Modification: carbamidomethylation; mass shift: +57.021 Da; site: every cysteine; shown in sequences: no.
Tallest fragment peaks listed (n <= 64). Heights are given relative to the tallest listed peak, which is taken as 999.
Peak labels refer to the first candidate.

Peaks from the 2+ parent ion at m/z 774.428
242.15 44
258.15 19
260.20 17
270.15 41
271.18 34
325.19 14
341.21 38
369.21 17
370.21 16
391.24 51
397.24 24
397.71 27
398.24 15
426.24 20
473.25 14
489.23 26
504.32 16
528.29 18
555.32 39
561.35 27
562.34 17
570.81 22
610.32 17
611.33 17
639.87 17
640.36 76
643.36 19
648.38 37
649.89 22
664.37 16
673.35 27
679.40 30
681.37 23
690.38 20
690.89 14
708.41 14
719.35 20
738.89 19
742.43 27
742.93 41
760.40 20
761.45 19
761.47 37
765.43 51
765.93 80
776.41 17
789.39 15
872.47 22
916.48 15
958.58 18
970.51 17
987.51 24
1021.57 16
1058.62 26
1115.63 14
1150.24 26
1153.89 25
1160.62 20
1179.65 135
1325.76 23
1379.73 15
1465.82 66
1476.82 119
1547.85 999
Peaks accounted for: 260.20 -> y2 +LK | 391.24 -> y3 +M | 504.32 -> y4 +I | 561.35 -> y5 +G | 648.38 -> y6 +S | 761.47 -> y7 +L | 1021.57 -> y9 +M(ox)L | 1179.65 -> y11 +GT | 639.87 -> y12++ +V | 690.38 -> y13++ +T | 1476.82 -> y14 +P | 270.15 -> b3 +APT | 369.21 -> b4 +V | 426.24 -> b5 +G | 987.51 -> b10 | 681.37 -> y13-H2O++ | 610.32 -> b7-CH4SO | 242.15 -> a3 | 398.24 -> a5 | 765.43 -> precursor-H2O++ | 765.93 -> precursor-NH3++ | 1547.85 -> precursor | 258.15 -> internal TVG
Possible sequences:
#1 APTVGTM(ox)LLSGIMLK	very strong, 99%
PTMs: oxidation on M7
Elemental formula: C68H122N16O20S2
Calculated monoisotopic mass: 1546.8463 Da
Share of listed intensity explained: 65%
Backbone bonds with an ion: 12 of 14
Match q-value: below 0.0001
Neutral mass: 1546.841 Da
Order not shown by the fragments: M7-L8, L14-K15

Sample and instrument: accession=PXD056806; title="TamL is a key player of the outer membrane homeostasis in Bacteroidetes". The biological source of the sample is Flavobacterium johnsoniae. Digestion of the proteins employed trypsin. The data come from timsTOF Pro.